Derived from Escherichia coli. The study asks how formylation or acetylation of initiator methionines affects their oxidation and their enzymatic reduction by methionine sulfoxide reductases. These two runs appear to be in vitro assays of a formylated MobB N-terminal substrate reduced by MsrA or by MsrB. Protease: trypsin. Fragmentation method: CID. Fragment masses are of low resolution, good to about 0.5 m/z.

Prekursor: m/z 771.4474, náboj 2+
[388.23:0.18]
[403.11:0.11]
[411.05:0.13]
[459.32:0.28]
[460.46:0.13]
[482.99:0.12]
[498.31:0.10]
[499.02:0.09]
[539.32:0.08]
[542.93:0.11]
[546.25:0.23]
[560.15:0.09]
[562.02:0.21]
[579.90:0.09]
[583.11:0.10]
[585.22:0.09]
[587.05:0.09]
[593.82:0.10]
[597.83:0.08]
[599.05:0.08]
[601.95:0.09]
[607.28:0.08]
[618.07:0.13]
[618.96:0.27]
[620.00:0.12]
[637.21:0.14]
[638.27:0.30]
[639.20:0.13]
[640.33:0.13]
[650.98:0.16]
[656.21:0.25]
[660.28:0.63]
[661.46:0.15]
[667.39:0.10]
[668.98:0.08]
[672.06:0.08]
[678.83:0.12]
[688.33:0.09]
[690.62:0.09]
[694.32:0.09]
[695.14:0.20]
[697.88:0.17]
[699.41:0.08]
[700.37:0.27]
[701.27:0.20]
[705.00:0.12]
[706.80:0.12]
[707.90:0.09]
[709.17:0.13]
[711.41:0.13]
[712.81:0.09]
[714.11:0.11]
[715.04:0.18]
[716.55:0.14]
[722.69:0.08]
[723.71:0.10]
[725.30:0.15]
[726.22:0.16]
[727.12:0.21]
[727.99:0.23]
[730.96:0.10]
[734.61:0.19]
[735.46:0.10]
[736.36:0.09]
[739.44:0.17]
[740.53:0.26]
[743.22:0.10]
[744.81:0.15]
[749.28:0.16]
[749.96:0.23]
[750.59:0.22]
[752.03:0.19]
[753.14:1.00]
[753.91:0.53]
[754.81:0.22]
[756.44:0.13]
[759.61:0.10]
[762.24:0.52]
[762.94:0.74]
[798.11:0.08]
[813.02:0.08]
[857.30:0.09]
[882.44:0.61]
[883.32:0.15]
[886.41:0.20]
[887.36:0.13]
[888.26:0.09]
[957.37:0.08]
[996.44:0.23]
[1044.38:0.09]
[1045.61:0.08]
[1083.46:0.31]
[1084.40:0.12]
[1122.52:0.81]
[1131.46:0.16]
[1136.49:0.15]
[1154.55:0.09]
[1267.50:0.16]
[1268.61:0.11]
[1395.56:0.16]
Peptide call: [+26.0157]-LASLSSALLNSALQK, 0.85
Calculated mass: 1540.8825 Da
Error: -1.4 ppm
Share of listed intensity explained: 28%
Backbone bonds with an ion: 8 of 14
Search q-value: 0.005
Measured neutral mass: 1540.880 Da
Order not shown by the fragments: L1-L4, L13-K15
Interpreted peaks:
| m/z | ion |
|---|---|
| 660.28 | y6 |
| 882.44 | b9 |
| 762.24 | prec-H2O(2+) |
| 1083.46 | b11 |
| 638.27 | b7-H2O |
| 459.32 | y4 |
| 656.21 | b7 |
| 546.25 | y5 |
| 996.44 | b10 |
| 886.41 | y8 |
| 388.23 | y3 |
| 1131.46 | y11 |
| 1136.49 | b12-H2O |
| 883.32 | b9+i |
| 661.46 | y6+i |
| 639.20 | b7-H2O+i |
| 887.36 | y8+i |
| 1084.40 | b11+i |
| 498.31 | b5 |
| 1154.55 | b12 |
| 585.22 | b6 |
| 957.37 | y9 |